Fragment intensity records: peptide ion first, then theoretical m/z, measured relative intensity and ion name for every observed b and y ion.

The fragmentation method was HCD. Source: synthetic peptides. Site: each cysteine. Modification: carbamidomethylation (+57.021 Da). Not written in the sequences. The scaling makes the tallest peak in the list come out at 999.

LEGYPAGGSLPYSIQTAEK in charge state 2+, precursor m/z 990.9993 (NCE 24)
(147.113, 46) = y(1)
(243.134, 180) = b(2)
(276.155, 34) = y(2)
(300.155, 276) = b(3)
(347.193, 67) = y(3)
(448.240, 65) = y(4)
(463.219, 161) = b(4)
(560.271, 33) = b(5)
(576.299, 71) = y(5)
(631.309, 63) = b(6)
(688.330, 21) = b(7)
(689.383, 24) = y(6)
(745.352, 19) = b(8)
(759.894, 999) = y(15)++
(776.415, 62) = y(7)
(832.384, 40) = b(9)
(841.425, 48) = y(16)++
(869.936, 69) = y(17)++
(939.478, 35) = y(8)
(945.468, 78) = b(10)
(1036.531, 453) = y(9)
(1149.615, 89) = y(10)
(1236.647, 45) = y(11)
(1293.668, 81) = y(12)
(1350.690, 125) = y(13)
(1421.727, 56) = y(14)
(1518.780, 360) = y(15)

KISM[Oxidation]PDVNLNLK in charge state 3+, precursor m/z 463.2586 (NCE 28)
(147.113, 113) = y(1)
(238.631, 65) = b(4)++
(242.186, 98) = b(2)
(244.166, 16) = y(4)++
(260.197, 130) = y(2)
(287.157, 12) = b(5)++
(301.187, 18) = y(5)++
(329.218, 226) = b(3)
(344.670, 178) = b(6)++
(350.721, 21) = y(6)++
(374.240, 261) = y(3)
(451.226, 11) = b(8)++
(456.761, 264) = y(8)++
(476.254, 886) = b(4)
(487.324, 455) = y(4)
(507.768, 10) = b(9)++
(530.279, 14) = y(9)++
(573.307, 15) = b(5)
(601.367, 999) = y(5)
(621.332, 4) = b(11)++
(688.333, 608) = b(6)
(700.435, 544) = y(6)
(787.402, 65) = b(7)
(815.462, 116) = y(7)
(901.445, 42) = b(8)
(912.515, 145) = y(8)
(1014.529, 5) = b(9)
(1128.572, 6) = b(10)

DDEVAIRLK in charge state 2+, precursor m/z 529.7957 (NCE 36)
(147.113, 41) = y(1)
(231.061, 517) = b(2)
(260.197, 28) = y(2)
(300.713, 28) = y(5)++
(350.247, 38) = y(6)++
(360.104, 441) = b(3)
(414.769, 20) = y(7)++
(416.298, 134) = y(3)
(459.172, 54) = b(4)
(529.382, 235) = y(4)
(530.209, 13) = b(5)
(600.419, 999) = y(5)
(699.488, 463) = y(6)
(799.394, 29) = b(7)
(828.530, 154) = y(7)
(912.479, 14) = b(8)
(943.557, 3) = y(8)

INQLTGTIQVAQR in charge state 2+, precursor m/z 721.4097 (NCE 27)
(175.119, 45) = y(1)
(228.134, 138) = b(2)
(303.178, 77) = y(2)
(356.193, 494) = b(3)
(374.215, 178) = y(3)
(469.277, 120) = b(4)
(473.283, 98) = y(4)
(487.275, 16) = y(9)++
(570.325, 47) = b(5)
(601.342, 221) = y(5)
(607.846, 85) = y(11)++
(627.346, 16) = b(6)
(664.868, 28) = y(12)++
(714.426, 146) = y(6)
(728.394, 19) = b(7)
(815.473, 129) = y(7)
(841.478, 20) = b(8)
(872.495, 611) = y(8)
(969.536, 8) = b(9)
(973.543, 999) = y(9)
(1068.605, 65) = b(10)
(1086.627, 385) = y(10)
(1214.685, 103) = y(11)
(1328.728, 7) = y(12)

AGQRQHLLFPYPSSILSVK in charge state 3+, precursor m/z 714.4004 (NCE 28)
(147.113, 57) = y(1)
(333.213, 32) = y(3)
(339.675, 191) = b(6)++
(396.217, 746) = b(7)++
(415.753, 138) = y(8)++
(446.297, 29) = y(4)
(452.759, 999) = b(8)++
(497.284, 37) = y(9)++
(526.293, 812) = b(9)++
(545.811, 239) = y(10)++
(574.820, 116) = b(10)++
(619.345, 203) = y(11)++
(646.413, 32) = y(6)
(656.352, 179) = b(11)++
(678.343, 183) = b(6)
(791.427, 98) = b(7)
(791.910, 37) = b(14)++
(830.498, 733) = y(8)
(848.452, 36) = b(15)++
(904.511, 240) = b(8)
(993.562, 152) = y(9)
(1051.580, 336) = b(9)
(1090.614, 964) = y(10)
(1237.683, 257) = y(11)
(1350.767, 86) = y(12)

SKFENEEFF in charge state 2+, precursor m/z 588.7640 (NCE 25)
(166.086, 999) = y(1)
(216.134, 136) = b(2)
(313.155, 544) = y(2)
(363.203, 38) = b(3)
(368.169, 25) = b(6)++
(432.690, 67) = b(7)++
(442.197, 28) = y(3)
(492.245, 163) = b(4)
(506.225, 14) = b(8)++
(571.240, 40) = y(4)
(606.288, 40) = b(5)
(685.283, 21) = y(5)
(735.331, 140) = b(6)
(864.373, 795) = b(7)
(961.394, 27) = y(7)
(1011.442, 627) = b(8)

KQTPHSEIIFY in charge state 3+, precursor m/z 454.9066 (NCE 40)
(182.081, 999) = y(1)
(228.134, 38) = b(4)++
(257.161, 28) = b(2)
(296.664, 182) = b(5)++
(329.150, 109) = y(2)
(340.180, 192) = b(6)++
(358.208, 64) = b(3)
(404.701, 740) = b(7)++
(461.243, 142) = b(8)++
(592.320, 59) = b(5)
(679.352, 23) = b(6)
(808.395, 191) = b(7)
(921.479, 104) = b(8)
(1034.563, 19) = b(9)